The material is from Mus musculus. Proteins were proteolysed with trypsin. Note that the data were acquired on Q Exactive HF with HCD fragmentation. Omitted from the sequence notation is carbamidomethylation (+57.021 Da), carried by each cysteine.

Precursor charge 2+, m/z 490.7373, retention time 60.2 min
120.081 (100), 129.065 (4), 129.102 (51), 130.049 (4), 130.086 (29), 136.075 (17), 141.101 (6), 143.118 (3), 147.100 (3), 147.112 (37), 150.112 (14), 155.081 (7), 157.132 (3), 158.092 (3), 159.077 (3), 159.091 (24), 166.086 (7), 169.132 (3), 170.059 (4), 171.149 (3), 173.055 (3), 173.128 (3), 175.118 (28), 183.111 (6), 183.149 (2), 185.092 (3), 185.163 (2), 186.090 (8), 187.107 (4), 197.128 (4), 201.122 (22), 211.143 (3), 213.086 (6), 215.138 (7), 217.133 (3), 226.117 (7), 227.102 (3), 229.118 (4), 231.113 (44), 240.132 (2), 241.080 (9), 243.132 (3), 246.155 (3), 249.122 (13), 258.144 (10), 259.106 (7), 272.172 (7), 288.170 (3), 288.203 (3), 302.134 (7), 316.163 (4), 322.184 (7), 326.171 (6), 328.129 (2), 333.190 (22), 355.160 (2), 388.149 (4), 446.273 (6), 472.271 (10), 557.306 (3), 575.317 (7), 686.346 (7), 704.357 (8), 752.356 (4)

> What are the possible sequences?
EFEELWK (very strong, 99%)

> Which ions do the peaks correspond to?
147.112 [y1]; 333.190 [y2]; 446.273 [y3]; 575.317 [y4]; 704.357 [y5]; 129.102 [y1-H2O]; 130.086 [y1-NH3]; 316.163 [y2-NH3]; 557.306 [y4-H2O]; 686.346 [y5-H2O]; 259.106 [b2-H2O]; 388.149 [b3-H2O]; 249.122 [a2]; 215.138 [internal EL-CO]; 243.132 [internal EL]; 120.081 [F immonium]; 159.091 [W immonium]

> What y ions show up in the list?
y1, y2, y3, y4 and y5.

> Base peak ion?
m/z 120.081 is identified as F immonium, representing the immonium ion of phenylalanine.